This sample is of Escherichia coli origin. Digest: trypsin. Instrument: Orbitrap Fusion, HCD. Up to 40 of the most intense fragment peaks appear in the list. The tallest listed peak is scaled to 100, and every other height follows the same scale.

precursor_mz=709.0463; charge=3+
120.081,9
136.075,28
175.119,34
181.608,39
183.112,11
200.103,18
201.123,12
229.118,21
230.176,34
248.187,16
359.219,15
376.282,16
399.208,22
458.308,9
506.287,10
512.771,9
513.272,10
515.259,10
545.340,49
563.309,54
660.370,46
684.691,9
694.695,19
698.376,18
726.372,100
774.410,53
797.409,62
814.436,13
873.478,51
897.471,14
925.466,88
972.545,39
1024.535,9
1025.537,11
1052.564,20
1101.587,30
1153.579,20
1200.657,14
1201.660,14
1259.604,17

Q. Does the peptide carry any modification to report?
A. Affirmative: a TMT 6/10/11-plex tag on the N-terminus.

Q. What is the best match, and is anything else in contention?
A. (+229.16)-EFGYAQVEVVNDSALVR
Match confidence: 0.99

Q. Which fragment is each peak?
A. y1 175.119, y4 458.308, y5 545.340, y6 660.370, y7 774.410, y8 873.478, y9 972.545, y10 1101.587, y11 1200.657, b1 359.219, b2 506.287, b3 563.309, b4 726.372, b5 797.409, b6 925.466, b7 1024.535, b8 1153.579, a4 698.376, a6 897.471, int AQ 200.103, int VE-CO 201.123, int VE 229.118, imm. F 120.081, imm. Y 136.075, b7 isotope 1025.537, y11 isotope 1201.660

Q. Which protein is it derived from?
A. GMP synthase [glutamine-hydrolyzing] (guaA, P64295), residues 107 to 123.

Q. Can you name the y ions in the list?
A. y1, y4, y5, y6, y7, y8, y9, y10 and y11.

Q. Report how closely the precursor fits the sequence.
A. The calculated m/z is 709.0424, so the error is +5.5 ppm.